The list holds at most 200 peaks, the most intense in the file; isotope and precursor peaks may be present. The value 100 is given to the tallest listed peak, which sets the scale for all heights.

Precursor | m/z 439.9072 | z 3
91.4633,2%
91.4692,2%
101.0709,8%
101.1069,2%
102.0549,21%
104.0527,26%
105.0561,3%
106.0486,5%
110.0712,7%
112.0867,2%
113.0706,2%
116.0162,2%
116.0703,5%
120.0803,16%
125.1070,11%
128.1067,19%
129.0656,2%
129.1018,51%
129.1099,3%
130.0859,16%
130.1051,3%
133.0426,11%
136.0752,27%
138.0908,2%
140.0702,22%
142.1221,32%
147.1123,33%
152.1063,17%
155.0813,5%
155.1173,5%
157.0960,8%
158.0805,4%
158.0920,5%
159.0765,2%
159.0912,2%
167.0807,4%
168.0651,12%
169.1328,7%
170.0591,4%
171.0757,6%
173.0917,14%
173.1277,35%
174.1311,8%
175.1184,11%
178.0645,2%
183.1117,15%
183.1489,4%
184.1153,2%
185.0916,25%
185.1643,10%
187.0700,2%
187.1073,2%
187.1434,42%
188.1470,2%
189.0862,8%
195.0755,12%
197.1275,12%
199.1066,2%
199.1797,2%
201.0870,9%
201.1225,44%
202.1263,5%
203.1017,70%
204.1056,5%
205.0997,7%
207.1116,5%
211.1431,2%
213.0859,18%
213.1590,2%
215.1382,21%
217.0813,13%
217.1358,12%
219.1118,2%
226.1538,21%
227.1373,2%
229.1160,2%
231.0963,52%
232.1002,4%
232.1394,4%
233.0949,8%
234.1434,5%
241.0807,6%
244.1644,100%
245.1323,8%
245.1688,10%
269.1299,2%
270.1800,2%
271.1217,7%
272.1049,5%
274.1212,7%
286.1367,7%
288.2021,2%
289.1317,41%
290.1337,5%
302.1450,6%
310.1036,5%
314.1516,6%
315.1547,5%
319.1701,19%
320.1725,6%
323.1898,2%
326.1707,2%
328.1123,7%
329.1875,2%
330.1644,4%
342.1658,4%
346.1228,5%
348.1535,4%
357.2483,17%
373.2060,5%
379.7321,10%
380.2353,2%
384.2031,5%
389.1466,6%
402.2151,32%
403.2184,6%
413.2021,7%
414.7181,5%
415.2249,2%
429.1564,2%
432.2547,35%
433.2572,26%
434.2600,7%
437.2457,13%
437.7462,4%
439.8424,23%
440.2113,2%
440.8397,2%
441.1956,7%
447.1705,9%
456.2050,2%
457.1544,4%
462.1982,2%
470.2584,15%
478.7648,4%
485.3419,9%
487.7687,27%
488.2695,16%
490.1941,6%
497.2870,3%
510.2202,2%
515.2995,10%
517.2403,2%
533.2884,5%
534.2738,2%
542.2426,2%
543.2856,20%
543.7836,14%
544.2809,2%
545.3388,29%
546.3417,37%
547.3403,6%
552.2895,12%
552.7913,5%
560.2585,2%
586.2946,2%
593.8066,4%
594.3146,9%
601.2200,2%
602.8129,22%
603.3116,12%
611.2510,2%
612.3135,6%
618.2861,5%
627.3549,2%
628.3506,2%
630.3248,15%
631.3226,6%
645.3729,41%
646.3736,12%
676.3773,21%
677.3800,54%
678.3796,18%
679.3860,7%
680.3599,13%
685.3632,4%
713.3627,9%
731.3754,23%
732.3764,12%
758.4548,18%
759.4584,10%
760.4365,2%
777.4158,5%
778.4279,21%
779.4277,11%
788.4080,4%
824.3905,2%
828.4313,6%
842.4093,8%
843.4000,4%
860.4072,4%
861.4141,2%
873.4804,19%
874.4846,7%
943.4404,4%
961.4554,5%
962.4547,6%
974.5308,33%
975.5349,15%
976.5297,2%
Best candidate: LTETDIC(cam)KLPK (99%)
Theoretical neutral mass: 1316.7010 Da | Error: -0.9 ppm | Explained intensity: 37% | Bonds covered: 10 of 10 | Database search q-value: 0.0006 | Protein: Collagen alpha-3(VI) chain (COL6A3, P12111) | Position in protein: 3106-3116 | Organism: Homo sapiens | Precursor neutral mass: 1316.700 Da | Cleavage: one end was not made by the enzyme
Labelled peaks: 147.1123 (y1 +K), 244.1644 (y2 +P), 357.2483 (y3 +L), 485.3419 (y4 +K), 645.3729 (y5 +C(cam)), 323.1898 (y5++), 758.4548 (y6 +I), 379.7321 (y6++), 873.4804 (y7 +D), 437.2457 (y7++), 974.5308 (y8 +T), 487.7687 (y8++), 552.2895 (y9++ +E), 602.8129 (y10++ +T), 215.1382 (b2 +LT), 560.2585 (b5 +ETD), 961.4554 (b8 +IC(cam)K), 129.1018 (y1-H2O), 130.0859 (y1-NH3), 226.1538 (y2-H2O), 227.1373 (y2-NH3), 628.3506 (y5-NH3), 478.7648 (y8-H2O++), 543.2856 (y9-H2O++), 593.8066 (y10-H2O++), 197.1275 (b2-H2O), 326.1707 (b3-H2O), 542.2426 (b5-H2O), 187.1434 (a2), 328.1123 (internal ETD-H2O), 330.1644 (internal TDI), 346.1228 (internal ETD), 389.1466 (internal DIC(cam)), 402.2151 (internal IC(cam)K), 447.1705 (internal TETD), 490.1941 (internal TDIC(cam)), 515.2995 (internal IC(cam)KL), 517.2403 (internal DIC(cam)K), 101.1069 (imm K), 102.0549 (imm E), 133.0426 (imm C(cam)), 130.1051 (y1-H2O isotope), 188.1470 (a2 isotope), 245.1688 (y2 isotope), 380.2353 (y6++ isotope), 403.2184 (internal IC(cam)K isotope), 437.7462 (y7++ isotope), 488.2695 (y8++ isotope), 543.7836 (y9-H2O++ isotope), 544.2809 (y9-H2O++ 2nd isotope), 552.7913 (y9++ isotope), 603.3116 (y10++ isotope), 646.3736 (y5 isotope), 759.4584 (y6 isotope), 874.4846 (y7 isotope), 962.4547 (b8 isotope), 975.5349 (y8 isotope), 976.5297 (y8 2nd isotope)

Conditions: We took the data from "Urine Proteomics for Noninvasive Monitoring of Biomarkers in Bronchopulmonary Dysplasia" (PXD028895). Organism: Homo sapiens. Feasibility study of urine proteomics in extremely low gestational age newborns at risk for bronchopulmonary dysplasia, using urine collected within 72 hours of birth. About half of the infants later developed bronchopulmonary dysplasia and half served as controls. Sample details: material: urine; time: within 72 hours of birth; extract: MStern Blotting tryptic digest. The enzyme used for digestion was trypsin. Setup: Q Exactive, HCD.